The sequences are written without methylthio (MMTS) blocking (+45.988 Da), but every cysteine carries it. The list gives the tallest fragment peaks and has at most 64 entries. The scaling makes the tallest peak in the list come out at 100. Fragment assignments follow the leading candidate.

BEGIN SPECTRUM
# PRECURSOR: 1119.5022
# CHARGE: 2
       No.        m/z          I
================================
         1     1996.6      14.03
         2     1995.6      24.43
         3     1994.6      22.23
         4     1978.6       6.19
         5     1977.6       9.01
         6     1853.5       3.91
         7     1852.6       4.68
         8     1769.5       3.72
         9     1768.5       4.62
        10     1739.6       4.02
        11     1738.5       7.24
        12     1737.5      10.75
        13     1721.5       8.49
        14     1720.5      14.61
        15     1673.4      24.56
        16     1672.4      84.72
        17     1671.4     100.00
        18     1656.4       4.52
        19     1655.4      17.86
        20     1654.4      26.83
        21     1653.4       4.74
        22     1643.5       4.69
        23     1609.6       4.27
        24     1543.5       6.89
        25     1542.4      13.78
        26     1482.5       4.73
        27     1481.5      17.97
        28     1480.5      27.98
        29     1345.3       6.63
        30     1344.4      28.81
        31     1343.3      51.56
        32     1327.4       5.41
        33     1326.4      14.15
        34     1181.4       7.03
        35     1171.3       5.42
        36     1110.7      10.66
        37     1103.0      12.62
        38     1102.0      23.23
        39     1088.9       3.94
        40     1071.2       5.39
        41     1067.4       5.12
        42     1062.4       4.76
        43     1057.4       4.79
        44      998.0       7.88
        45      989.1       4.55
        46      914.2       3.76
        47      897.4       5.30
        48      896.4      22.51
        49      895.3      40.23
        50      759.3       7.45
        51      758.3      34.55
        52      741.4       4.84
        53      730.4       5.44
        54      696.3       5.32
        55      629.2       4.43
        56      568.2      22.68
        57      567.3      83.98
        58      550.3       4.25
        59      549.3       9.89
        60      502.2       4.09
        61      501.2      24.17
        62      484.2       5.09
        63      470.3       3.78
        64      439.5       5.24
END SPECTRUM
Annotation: 1671.4: b(15); 1672.4: b(15) M+1; 567.3: y(5); 1343.3: b(12); 895.3: y(8); 758.3: b(6); 1344.4: b(12) M+1; 1480.5: y(14); 1654.4: b(15)-NH3; 1995.6: b(18) M+1; 501.2: b(4); 568.2: y(5) M+1; 896.4: y(8) M+1; 1994.6: b(18); 1481.5: y(14) M+1; 1655.4: b(15)-NH3 M+1; 1720.5: y(16)-NH3; 1326.4: b(12)-NH3; 1542.4: b(14); 1737.5: y(16); 1977.6: b(18)-NH3; 1721.5: y(16)-NH3 M+1; 759.3: b(6) M+1; 1738.5: y(16) M+1; 1181.4: y(11); 1543.5: b(14) M+1; 1978.6: b(18)-NH3 M+1; 1171.3: b(10); 1327.4: b(12)-NH3 M+1; 696.3: y(6); 1067.4: y(10); 1057.4: b(9); 1062.4: y(19)++; 1653.4: b(15)-H2O; 1643.5: a(15); 1852.6: y(17); 1768.5: b(16); 629.2: b(5); 1609.6: y(15); 502.2: b(4) M+1; 1853.5: y(17) M+1; 470.3: y(4); 1769.5: b(16) M+1
Proposed sequence: NRDDQEPTTNGDAQEPPEPK
Confidence: firm
Next best: none close
Modified residues: none; Elemental formula: C90H140N28O39; Calculated mass: 2236.9832 Da; Share of listed intensity explained: 83%; Backbone bonds with an ion: 12 of 19; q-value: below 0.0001; From protein: Hyaluronan/mRNA-binding protein domain-containing protein (BEMITA_LOCUS2887, A0A9P0EXT2); Location: 375-394; Neutral mass: 2236.990 Da; Residues whose order the peaks leave open: R2-D3, P7-T9, G11-D12, A13-Q14, P17-E18, P19-K20

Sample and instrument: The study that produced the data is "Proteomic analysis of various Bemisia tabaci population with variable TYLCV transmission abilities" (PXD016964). The specimen is from Bemisia tabaci. Sample conditions: material: whole adult insects; medium: cotton seedlings. The digest was prepared with trypsin. Measurements were performed with LTQ Orbitrap Velos as the instrument. Expect fragment mass errors of up to 0.5 m/z.